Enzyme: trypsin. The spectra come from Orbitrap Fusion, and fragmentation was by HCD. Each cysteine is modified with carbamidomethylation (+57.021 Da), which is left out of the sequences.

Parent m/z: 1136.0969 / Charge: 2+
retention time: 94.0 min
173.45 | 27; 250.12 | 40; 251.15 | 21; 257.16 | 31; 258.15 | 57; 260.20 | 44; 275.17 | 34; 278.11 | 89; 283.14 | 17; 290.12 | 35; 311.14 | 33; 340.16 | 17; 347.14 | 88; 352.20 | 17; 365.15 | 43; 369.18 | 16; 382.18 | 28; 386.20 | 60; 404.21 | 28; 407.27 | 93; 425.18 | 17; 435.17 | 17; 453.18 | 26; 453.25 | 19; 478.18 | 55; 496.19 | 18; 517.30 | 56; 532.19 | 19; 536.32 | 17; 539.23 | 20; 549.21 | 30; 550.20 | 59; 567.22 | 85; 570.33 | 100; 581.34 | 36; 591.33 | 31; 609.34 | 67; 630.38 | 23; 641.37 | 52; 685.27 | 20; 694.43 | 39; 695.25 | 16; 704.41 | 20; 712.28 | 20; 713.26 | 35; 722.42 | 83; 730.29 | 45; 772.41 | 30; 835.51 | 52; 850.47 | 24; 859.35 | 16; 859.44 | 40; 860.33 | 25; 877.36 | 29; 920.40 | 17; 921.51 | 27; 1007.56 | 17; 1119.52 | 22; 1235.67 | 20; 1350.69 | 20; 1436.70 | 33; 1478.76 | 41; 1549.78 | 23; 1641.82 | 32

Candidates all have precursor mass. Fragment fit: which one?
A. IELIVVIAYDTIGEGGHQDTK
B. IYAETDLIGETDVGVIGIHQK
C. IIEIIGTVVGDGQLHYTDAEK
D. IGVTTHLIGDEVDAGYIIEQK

Option D, IGVTTHLIGDEVDAGYIIEQK. Matched ions (b and y): 0 for A, 1 for B, 0 for C and 16 for D.

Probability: 99%
What each peak is: y2-H2O (257.16); y2-NH3 (258.15); y2 (275.17); int TTH (340.16); int THL (352.20); y3-H2O (386.20); y3 (404.21); int TTHL (453.25); y4 (517.30); a6 (581.34); b6-H2O (591.33); b6 (609.34); y5 (630.38); a7 (694.43); b7-H2O (704.41); b7 (722.42); b8 (835.51); y7 (850.47); y8 (921.51); b10 (1007.56); b12 (1235.67); b13 (1350.69); y13 (1436.70); b15 (1478.76); y14 (1549.78); b16 (1641.82)